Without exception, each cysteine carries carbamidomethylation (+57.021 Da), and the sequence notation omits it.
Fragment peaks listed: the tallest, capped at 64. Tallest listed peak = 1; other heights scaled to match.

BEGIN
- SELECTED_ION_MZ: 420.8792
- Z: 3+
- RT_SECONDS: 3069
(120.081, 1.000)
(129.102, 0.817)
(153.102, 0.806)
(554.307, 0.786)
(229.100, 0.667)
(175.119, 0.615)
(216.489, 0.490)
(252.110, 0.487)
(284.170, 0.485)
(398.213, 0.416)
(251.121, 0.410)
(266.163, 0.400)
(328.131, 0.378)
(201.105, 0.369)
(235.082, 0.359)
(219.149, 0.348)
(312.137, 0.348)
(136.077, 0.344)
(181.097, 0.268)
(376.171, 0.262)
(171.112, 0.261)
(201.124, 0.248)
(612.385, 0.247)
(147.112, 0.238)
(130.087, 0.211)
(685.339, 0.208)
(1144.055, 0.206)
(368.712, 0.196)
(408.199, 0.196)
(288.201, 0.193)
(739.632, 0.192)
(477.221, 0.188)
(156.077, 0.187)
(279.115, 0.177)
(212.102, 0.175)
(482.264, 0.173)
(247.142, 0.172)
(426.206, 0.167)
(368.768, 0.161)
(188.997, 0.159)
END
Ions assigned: 147.112 y1+ +K | 284.170 y2+ +H | 398.213 y3+ +N | 554.307 y5+ +GV | 685.339 y6+ +M | 477.221 b4+ | 129.102 y1-H2O+ | 130.087 y1-NH3+ | 266.163 y2-H2O+ | 181.097 b2-H2O+ | 312.137 b3-H2O+ | 171.112 a2+ | 376.171 internal PMF | 408.199 internal GVNH | 120.081 F immonium
First choice: TPMFVMGVNHK
Certainty: 0.99
Theoretical neutral mass: 1259.6155 Da
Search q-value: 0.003
Source protein: Glyceraldehyde-3-phosphate dehydrogenase (gapA, B4EXT7)
Residues: 127-137
Organism: Proteus mirabilis
Cleavage: one end was not made by the enzyme

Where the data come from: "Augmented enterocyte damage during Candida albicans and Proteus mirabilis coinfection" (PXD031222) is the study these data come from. Species in the dataset: Candida albicans and Proteus mirabilis HI4320. Sample details: strain: HI4320; medium: KBM cell culture medium; treatment: none (unconditioned medium); time: 5 h. The digestion used trypsin. Note that the instrument was Q Exactive HF.